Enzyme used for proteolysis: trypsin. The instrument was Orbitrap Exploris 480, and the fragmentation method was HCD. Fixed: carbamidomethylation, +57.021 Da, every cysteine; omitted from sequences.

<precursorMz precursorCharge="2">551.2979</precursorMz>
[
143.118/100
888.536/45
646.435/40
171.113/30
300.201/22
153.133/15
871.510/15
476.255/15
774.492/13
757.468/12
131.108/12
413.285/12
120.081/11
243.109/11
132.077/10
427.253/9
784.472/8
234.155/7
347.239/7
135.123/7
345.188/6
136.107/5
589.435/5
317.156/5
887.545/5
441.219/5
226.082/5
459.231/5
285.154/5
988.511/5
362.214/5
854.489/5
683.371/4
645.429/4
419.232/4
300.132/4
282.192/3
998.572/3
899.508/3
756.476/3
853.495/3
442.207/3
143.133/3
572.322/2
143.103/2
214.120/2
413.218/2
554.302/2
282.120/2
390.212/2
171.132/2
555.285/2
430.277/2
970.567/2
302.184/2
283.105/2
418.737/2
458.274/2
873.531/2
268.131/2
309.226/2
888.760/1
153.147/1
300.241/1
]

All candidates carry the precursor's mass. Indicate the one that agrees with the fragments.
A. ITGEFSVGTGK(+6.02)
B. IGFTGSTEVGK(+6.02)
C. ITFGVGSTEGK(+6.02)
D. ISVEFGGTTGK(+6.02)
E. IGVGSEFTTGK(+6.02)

B. Matched b and y ions stand at 2 for A, 7 for B, 5 for C, 2 for D and 3 for E.

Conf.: 99%
Assignments:
- imm F, 120.08
- y1-H2O, 135.12
- y1-NH3, 136.11
- a2, 143.12
- y1, 153.13
- b2, 171.11
- y3, 309.23
- b4, 419.23
- b5, 476.26
- y7, 683.37
- y10, 988.51